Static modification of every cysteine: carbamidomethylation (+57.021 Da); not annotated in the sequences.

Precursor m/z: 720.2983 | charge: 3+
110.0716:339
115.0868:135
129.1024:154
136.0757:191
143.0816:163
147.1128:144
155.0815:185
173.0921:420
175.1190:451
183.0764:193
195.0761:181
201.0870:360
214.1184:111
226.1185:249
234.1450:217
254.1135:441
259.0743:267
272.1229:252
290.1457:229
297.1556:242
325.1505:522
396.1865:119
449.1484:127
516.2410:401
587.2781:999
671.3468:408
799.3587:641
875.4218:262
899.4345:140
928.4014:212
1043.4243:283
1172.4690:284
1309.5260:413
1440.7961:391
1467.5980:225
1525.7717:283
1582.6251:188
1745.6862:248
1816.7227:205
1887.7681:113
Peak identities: 110.0716 = immonium H | 115.0868 = int. AA-CO | 136.0757 = immonium Y | 143.0816 = int. AA | 173.0921 = a2 | 175.1190 = y1 | 183.0764 = b2-H2O | 201.0870 = b2 | 214.1184 = int. AAA | 254.1135 = b3-H2O | 272.1229 = b3 | 290.1457 = y2 | 325.1505 = b4-H2O | 396.1865 = b5-H2O | 516.2410 = y4 | 587.2781 = y5 | 799.3587 = y7 | 928.4014 = y8 | 1043.4243 = y9 | 1172.4690 = y10 | 1309.5260 = y11 | 1467.5980 = y13 | 1582.6251 = y14 | 1745.6862 = y15 | 1816.7227 = y16 | 1887.7681 = y17
Top candidate: EAAAAYDGTHEDEPDAPEDR
Assignment confidence: near certain
Mods: none
Theoretical neutral mass: 2157.8723 Da
Matched intensity: 71%
Backbone bonds with an ion: 15 of 19
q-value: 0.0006
Measured neutral mass: 2157.873 Da
Order not fixed by the main ion series: E1-A2, G8-T9, P14-D15, P17-E18

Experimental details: Organisms in this study: Spodoptera frugiperda and Trichoplusia ni. Sample details: strain: Sf21; material: cells; extract: tryptic peptides, high pH reversed-phase prefractionated; method: MaxQuant Andromeda peak list, HCD FTMS. Enzyme: trypsin. The software merged each recognised isotope cluster into one peak at charge 1.